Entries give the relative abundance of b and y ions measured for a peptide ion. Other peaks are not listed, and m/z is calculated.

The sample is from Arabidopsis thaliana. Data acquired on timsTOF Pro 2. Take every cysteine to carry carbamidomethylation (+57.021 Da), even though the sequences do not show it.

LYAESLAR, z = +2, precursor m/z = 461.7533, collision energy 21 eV
646.35 1.00 [y6], 809.42 0.93 [y7], 677.35 0.75 [b6], 277.15 0.62 [b2], 359.24 0.51 [y3], 446.27 0.43 [y4]
575.31 0.27 [y5]

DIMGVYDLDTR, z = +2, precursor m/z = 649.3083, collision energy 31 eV
619.30 1.00 [y5], 782.37 0.72 [y6], 938.46 0.65 [y8], 1069.50 0.59 [y9], 504.28 0.32 [y4]

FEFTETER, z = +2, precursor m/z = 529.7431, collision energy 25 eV
525.23 1.00 [b4], 405.21 0.88 [y3], 635.30 0.82 [y5], 911.41 0.74 [y7], 782.37 0.73 [y6], 277.12 0.67 [b2]
534.25 0.20 [y4]

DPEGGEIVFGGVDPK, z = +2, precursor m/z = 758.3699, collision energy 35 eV
572.30 1.00 [y6], 359.19 0.86 [y3], 797.37 0.76 [b8], 585.22 0.64 [b6], 1001.46 0.57 [b10], 719.37 0.51 [y7]
818.44 0.50 [y8], 698.30 0.48 [b7], 931.52 0.40 [y9], 456.17 0.39 [b5], 944.44 0.07 [b9]

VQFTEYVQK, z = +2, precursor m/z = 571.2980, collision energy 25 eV
275.17 1.00 [y2], 914.46 0.89 [y7], 476.25 0.70 [b4], 666.35 0.62 [y5], 605.29 0.52 [b5], 767.39 0.42 [y6]
1042.52 0.35 [y8]

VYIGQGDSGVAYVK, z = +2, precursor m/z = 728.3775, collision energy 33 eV
636.37 1.00 [y6], 1080.53 0.86 [y11], 480.28 0.84 [y4], 838.43 0.81 [y8], 409.24 0.70 [y3], 895.45 0.70 [y9]
1210.57 0.64 [b12], 1193.62 0.44 [y12], 976.47 0.43 [b10], 723.40 0.38 [y7], 1309.64 0.23 [b13]